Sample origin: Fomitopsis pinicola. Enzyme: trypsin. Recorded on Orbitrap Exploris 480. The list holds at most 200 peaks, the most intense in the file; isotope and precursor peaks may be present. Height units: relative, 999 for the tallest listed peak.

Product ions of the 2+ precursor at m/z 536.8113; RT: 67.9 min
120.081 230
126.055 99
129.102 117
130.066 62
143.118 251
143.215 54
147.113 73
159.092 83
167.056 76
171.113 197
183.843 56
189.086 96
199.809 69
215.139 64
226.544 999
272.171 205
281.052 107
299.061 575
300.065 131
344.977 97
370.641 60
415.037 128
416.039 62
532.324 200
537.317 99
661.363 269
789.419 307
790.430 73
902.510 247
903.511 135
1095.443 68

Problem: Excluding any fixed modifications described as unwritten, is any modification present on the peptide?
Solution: Negative.

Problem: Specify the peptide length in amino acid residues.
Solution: A total of 9 residues.

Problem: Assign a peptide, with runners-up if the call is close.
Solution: AVLQEFLPR (high, 99%)

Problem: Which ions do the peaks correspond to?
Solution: 272.171 y(2), 532.324 y(4), 661.363 y(5), 789.419 y(6), 902.510 y(7), 171.113 b(2), 143.118 a(2), 120.081 imm F, 790.430 y(6) isotope, 903.511 y(7) isotope

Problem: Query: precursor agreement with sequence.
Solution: Using the theoretical m/z of 536.8111, one obtains an error of +0.3 ppm.

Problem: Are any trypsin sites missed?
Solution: None were missed.

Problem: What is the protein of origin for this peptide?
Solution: ATPase dynein-related AAA domain-containing protein (FOMPIDRAFT_1119374, S8FKT2, Fomitopsis schrenkii), residues 687 to 695.

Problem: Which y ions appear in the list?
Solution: y2, y4, y5, y6 and y7.